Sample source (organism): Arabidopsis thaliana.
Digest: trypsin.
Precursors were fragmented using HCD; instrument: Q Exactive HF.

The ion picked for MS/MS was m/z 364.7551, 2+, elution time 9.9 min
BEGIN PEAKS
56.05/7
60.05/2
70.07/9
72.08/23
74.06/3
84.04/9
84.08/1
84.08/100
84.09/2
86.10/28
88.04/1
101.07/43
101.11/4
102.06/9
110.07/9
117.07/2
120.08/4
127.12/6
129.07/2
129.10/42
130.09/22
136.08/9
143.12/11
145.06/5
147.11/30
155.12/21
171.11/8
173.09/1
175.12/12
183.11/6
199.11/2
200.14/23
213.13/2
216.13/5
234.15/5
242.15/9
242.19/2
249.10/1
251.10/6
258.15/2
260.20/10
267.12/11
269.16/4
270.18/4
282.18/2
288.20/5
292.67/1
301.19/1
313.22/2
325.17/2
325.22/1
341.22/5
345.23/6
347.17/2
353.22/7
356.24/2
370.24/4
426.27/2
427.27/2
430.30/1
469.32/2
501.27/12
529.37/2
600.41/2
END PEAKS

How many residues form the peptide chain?
7 amino acid residues.

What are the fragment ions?
| m/z | ion |
|---|---|
| 72.08 | immonium V |
| 84.08 | immonium K-NH3 |
| 86.10 | immonium L/I |
| 101.11 | a1 |
| 129.10 | y1-H2O |
| 130.09 | y1-NH3 |
| 147.11 | y1 |
| 183.11 | b2-NH3 |
| 200.14 | b2 |
| 242.15 | internal AVA |
| 242.19 | y2-H2O |
| 260.20 | y2 |
| 270.18 | internal VAV |
| 282.18 | b3-NH3 |
| 341.22 | internal AVAV |
| 353.22 | b4-NH3 |
| 356.24 | precursor-NH3++ |
| 370.24 | b4 |
| 430.30 | y4 |
| 469.32 | b5 |
| 529.37 | y5 |
| 600.41 | y6 |

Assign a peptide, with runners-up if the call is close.
KAVAVLK - 0.99

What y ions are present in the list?
y1, y2, y4, y5 and y6.

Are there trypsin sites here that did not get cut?
Cleavage did not occur after K1; the total is 1.

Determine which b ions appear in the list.
b2, b4 and b5.